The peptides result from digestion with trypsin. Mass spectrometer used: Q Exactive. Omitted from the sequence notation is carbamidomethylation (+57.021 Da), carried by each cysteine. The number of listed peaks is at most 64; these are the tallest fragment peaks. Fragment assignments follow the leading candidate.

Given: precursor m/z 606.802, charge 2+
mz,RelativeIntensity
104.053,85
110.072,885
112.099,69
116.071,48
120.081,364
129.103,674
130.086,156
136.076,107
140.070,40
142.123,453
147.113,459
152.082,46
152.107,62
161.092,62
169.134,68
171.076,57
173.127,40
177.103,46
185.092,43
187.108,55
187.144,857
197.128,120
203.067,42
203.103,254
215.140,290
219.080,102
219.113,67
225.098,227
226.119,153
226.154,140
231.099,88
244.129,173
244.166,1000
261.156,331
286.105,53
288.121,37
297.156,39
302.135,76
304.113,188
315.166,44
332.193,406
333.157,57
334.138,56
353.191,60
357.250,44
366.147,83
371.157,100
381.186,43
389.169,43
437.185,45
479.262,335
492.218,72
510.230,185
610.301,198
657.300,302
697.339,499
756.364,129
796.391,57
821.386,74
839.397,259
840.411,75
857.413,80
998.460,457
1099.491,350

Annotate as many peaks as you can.
147.113 y1 +K | 261.156 y2 +N | 332.193 y3 +A | 479.262 y4 +F | 610.301 y5 +M | 697.339 y6 +S | 998.460 y9 +SDV | 215.140 b2 +IT | 129.103 y1-H2O | 130.086 y1-NH3 | 244.129 y2-NH3 | 315.166 y3-NH3 | 197.128 b2-H2O | 187.144 a2 | 187.108 internal-VS | 203.067 internal-SD | 219.080 internal-SM | 219.113 internal-FA | 286.105 internal-TSD-H2O | 302.135 internal-SDV | 304.113 internal-TSD | 333.157 internal-FAN | 366.147 internal-SMF | 389.169 internal-SDVS | 437.185 internal-SMFA | 104.053 Imm-M | 120.081 Imm-F

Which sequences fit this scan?
ITSDVSMFANK, 99%
Likely interfering peptide: HSGVEFVTIPK, 2+, precursor 607.33. Ions: 225.098 b2 | 244.166 y2 | 357.250 y3 | 381.186 b4 | 510.230 b5 | 657.300 b6 | 756.364 b7 | 857.413 b8